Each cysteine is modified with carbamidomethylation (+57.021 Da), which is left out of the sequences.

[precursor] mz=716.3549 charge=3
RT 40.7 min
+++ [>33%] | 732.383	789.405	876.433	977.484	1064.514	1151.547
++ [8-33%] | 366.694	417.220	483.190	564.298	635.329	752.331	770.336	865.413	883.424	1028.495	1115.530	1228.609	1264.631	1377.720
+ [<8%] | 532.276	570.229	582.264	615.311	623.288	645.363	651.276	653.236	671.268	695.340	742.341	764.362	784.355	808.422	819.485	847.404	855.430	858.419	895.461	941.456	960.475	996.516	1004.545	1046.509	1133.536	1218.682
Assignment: TSYGFDVLLSSTSGPAFNAGR, probability 0.99
Molecular formula: C95H143N25O32
Monoisotopic mass: 2146.0331 Da
Precursor error: +4.5 ppm
Matched intensity: 84%
Backbone bonds with an ion: 12 of 20
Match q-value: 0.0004
Order not fixed by the main ion series: T1-D6, N18-R21
Peak annotations:
mz,ion
417.220,y4
564.298,y5
635.329,y6
732.383,y7
366.694,y7++
789.405,y8
876.433,y9
977.484,y10
1064.514,y11
1151.547,y12
1264.631,y13
1377.720,y14
671.268,b6
770.336,b7
883.424,b8
996.516,b9
858.419,y9-H2O
1046.509,y11-H2O
1133.536,y12-H2O
752.331,b7-H2O
865.413,b8-H2O
742.341,a7
855.430,a8
483.190,internal YGFD

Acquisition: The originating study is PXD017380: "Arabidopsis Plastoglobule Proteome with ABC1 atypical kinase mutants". Organism(s): Arabidopsis thaliana. Recorded for this sample: strain: Col-0; time: 2.5 weeks growth; medium: soil, 16 hour photoperiod. The protease here was trypsin. Run on Q Exactive.